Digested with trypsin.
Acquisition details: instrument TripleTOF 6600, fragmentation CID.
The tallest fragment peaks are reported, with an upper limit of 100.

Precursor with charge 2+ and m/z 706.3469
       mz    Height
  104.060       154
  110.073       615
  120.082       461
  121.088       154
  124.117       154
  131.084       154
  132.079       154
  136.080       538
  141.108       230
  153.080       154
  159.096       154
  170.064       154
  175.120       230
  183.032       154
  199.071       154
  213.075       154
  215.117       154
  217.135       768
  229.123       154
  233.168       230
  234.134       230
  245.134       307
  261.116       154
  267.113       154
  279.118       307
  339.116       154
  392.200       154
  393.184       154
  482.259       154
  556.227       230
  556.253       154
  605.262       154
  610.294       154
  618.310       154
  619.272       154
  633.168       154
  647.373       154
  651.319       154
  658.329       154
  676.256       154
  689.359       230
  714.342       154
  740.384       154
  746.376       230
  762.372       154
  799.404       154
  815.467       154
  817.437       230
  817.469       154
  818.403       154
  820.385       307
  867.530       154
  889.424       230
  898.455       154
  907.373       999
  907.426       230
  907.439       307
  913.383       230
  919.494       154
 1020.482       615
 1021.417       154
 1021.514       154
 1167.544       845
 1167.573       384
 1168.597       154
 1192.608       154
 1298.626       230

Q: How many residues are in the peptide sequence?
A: Peptide length = 11 residues.

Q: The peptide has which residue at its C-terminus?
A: That is arginine (R).

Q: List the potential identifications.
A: {"IMFLSTYYSMR": "99%"}

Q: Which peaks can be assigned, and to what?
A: imm. F (120.082), y1 (175.120), a2 (217.135), b2 (245.134), b3 (392.200), y3 (393.184), y4 (556.253), y6 (820.385), y7 (907.373), y8 (1020.482), y9 (1167.544), y10 (1298.626)

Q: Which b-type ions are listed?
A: b2 and b3.

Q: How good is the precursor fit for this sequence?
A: That is an error of +8.3 ppm, since the calculated m/z is 706.3411.

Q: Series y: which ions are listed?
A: y1, y3, y4, y6, y7, y8, y9 and y10.

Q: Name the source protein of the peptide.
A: DUF642 domain-containing protein (A0AB40EC82), residues 330 to 340 (other genes whose proteins hold it: 3).